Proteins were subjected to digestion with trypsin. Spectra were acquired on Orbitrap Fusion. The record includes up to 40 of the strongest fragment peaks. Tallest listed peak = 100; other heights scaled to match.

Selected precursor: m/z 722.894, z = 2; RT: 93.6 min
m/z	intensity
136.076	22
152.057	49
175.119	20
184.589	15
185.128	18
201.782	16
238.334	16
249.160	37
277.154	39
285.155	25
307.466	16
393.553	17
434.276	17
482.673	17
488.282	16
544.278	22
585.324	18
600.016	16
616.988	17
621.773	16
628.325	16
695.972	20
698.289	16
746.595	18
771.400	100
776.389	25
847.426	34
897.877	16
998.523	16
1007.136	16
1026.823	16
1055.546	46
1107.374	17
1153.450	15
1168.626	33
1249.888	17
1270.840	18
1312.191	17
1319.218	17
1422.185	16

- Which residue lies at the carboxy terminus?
  R, that is, arginine.

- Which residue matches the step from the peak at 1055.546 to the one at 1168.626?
  The gap amounts to 113.080; the matching residue is leucine or isoleucine (L/I) at residue mass 113.084.

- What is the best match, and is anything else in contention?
  IYIGNLPADIAER
Posterior probability: 0.99

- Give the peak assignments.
  m/z 136.08: Y immonium
m/z 175.12: y1+
m/z 249.16: a2+
m/z 277.15: b2+
m/z 285.16: internal IGN
m/z 488.28: y4+
m/z 544.28: b5-NH3+
m/z 771.40: y7+
m/z 998.52: y9+
m/z 1055.55: y10+
m/z 1168.63: y11+

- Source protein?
  Uncharacterized protein (CHLRE_09g408200v5, A8J4I2), residues 5 to 17.

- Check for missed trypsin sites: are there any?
  It has none.

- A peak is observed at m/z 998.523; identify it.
  What appears at m/z 998.523 is y9+, namely the last 9 residues (NLPADIAER), charge 1+.

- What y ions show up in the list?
  y1, y4, y7, y9, y10 and y11.